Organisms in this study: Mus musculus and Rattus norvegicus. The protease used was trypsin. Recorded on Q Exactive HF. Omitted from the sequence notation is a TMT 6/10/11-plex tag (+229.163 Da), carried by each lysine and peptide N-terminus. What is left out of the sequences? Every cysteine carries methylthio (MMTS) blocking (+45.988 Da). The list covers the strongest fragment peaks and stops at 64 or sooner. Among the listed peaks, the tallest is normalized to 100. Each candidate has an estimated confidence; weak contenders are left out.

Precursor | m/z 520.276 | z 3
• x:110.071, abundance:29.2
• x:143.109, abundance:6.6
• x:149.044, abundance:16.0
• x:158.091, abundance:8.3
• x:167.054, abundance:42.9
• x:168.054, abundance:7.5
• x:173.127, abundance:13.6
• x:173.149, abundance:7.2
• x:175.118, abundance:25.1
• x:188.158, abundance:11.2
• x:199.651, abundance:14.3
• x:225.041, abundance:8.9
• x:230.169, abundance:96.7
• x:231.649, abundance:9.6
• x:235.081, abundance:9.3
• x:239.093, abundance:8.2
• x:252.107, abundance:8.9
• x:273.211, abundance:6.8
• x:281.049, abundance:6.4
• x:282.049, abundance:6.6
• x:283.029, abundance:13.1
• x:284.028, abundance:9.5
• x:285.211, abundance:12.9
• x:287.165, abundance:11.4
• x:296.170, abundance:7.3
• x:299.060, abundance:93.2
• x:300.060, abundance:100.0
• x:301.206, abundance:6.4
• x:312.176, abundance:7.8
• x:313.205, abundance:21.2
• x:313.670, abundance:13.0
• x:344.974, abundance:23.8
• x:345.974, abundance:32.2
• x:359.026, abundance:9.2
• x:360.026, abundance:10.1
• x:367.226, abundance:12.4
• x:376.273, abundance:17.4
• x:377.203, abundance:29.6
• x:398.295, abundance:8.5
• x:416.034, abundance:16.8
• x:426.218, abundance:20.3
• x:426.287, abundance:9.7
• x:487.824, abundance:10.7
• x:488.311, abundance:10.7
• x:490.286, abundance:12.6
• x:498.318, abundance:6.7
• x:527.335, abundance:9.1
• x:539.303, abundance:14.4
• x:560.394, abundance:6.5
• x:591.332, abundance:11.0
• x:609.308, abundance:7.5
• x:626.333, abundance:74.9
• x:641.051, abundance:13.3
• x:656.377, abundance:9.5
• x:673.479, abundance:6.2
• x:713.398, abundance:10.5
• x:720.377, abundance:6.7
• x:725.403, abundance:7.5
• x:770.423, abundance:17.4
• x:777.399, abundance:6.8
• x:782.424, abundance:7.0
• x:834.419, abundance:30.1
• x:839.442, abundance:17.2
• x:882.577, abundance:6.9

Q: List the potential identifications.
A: M[Oxidation]ITEGGVSINHR (prob. 0.99)

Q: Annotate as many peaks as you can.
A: imm. H 110.071; y1-NH3 158.091; y1 175.118; tag ion 230.169; y2 312.176; y5(2+) 313.670; b1 377.203; y3 426.218; b2-CH4SO 426.287; b2 490.286; b3-CH4SO 527.335; y4 539.303; b3 591.332; y5-NH3 609.308; y5 626.333; b4-CH4SO 656.377; b5-CH4SO 713.398; b4 720.377; y6 725.403; b6-CH4SO 770.423; b5 777.399; y7 782.424; b6 834.419; y8 839.442

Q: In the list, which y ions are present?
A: y1, y2, y3, y4, y5, y6, y7 and y8.